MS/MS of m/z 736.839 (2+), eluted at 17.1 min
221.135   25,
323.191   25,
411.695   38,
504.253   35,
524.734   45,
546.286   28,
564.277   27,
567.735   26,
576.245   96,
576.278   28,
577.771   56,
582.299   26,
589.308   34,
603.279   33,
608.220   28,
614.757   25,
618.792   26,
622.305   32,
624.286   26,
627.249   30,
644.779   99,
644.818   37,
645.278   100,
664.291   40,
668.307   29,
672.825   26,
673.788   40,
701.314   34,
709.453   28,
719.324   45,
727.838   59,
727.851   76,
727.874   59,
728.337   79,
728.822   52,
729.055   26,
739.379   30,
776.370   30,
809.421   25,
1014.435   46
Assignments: [(504.253, "y4"), (1014.435, "y8"), (576.245, "y9^2+"), (644.779, "y10^2+"), (701.314, "y11^2+"), (622.305, "b5"), (567.735, "y9-NH3^2+"), (727.838, "precursor-H2O^2+"), (728.337, "precursor-NH3^2+"), (645.278, "y10^2+ M+1")]
ID: ALHHYMDTWNGK
Match confidence: secure
PTMs: none | Chemical formula: C66H93N19O18S | Explained intensity: 37% | Bond coverage: 6 of 11 | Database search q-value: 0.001 | Measured neutral mass: 1471.663 Da | Order not fixed by the main ion series: M6-T8, W9-K12

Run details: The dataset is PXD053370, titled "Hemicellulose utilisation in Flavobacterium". Source species: Flavobacterium sp. F52. Conditions of this sample: strain: DSM2064 (UW101); material: whole cells; medium: minimal A medium with glucose. Proteolytic enzyme: trypsin. These spectra were measured on Orbitrap Fusion.